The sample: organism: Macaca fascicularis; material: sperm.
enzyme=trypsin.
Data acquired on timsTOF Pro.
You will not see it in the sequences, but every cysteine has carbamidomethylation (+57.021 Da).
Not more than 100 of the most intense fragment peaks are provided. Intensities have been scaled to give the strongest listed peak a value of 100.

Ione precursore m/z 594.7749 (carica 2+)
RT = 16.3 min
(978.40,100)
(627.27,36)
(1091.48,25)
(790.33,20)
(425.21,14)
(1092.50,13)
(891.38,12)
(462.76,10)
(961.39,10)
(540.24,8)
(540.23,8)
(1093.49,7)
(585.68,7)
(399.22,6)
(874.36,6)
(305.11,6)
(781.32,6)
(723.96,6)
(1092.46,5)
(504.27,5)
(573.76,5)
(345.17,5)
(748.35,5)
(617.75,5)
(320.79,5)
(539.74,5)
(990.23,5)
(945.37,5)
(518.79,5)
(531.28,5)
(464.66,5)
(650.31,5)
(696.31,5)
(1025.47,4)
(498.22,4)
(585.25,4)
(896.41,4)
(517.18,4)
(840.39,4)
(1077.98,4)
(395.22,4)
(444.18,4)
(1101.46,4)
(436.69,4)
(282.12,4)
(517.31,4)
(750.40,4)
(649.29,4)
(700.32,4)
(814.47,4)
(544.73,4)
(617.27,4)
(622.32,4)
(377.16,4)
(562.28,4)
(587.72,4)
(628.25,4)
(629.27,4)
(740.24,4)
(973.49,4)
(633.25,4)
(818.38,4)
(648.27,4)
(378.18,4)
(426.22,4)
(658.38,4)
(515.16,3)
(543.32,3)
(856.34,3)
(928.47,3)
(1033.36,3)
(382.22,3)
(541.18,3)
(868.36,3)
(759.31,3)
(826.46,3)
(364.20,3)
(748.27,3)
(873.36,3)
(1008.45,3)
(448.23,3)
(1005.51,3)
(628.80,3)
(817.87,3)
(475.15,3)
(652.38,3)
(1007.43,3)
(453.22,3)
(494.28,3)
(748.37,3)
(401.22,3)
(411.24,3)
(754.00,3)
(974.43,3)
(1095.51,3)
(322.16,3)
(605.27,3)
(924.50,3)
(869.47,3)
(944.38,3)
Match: PISTYSDSYR, high, 99%
Modified residues: none; Chemical formula: C52H77N13O19; Monoisotopic mass: 1187.5459 Da; Intensity explained: 40%; Bonds covered: 7 of 9; Termini: one end was not made by the enzyme
Annotation:
y3 425.21
y4 540.24
y5 627.27
y6 790.33
y7 891.38
y8 978.40
y9 1091.48
b4 399.22
b5 562.28
y7-H2O 873.36
y7-NH3 874.36
y8-NH3 961.39